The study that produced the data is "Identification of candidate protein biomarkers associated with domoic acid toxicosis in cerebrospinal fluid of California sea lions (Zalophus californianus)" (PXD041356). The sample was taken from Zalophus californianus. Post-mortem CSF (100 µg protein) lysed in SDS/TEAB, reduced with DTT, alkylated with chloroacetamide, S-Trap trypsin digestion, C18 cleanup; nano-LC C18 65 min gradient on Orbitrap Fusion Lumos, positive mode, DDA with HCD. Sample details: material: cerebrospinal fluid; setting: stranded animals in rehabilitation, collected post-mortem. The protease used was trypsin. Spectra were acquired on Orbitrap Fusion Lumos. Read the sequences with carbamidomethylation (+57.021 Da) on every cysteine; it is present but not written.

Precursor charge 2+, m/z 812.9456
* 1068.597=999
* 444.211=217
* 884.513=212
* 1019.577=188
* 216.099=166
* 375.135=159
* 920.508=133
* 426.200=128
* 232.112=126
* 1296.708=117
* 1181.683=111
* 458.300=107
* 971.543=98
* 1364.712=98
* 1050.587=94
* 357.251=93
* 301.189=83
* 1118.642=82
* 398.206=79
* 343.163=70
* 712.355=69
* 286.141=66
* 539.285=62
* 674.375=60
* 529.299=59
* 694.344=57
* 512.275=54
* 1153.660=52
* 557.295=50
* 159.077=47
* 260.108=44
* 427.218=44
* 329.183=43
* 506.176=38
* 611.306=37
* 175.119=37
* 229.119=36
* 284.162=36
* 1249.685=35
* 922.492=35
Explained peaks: 357.251: y3; 458.300: y4; 674.375: y6; 884.513: y8; 971.543: y9; 1068.597: y10; 1181.683: y11; 1296.708: y12; 159.077: b2; 216.099: b3; 329.183: b4; 444.211: b5; 557.295: b6; 1050.587: y10-H2O; 426.200: b5-H2O; 539.285: b6-H2O; 301.189: a4; 529.299: a6; 229.119: internal LD; 286.141: internal GLD; 343.163: internal GGLD; 427.218: internal PLTD; 611.306: internal PSPLTD
Proposed peptide: TGGLDLPSPLTDTPLK
Match confidence: confident
Molecular formula: C72H121N17O25
Calculated mass: 1623.8720 Da
Share of listed intensity explained: 69%
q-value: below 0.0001
Organism: Zalophus californianus
Residues the ladder does not order: T1-G2, P9-L10, T11-D12, P14-K16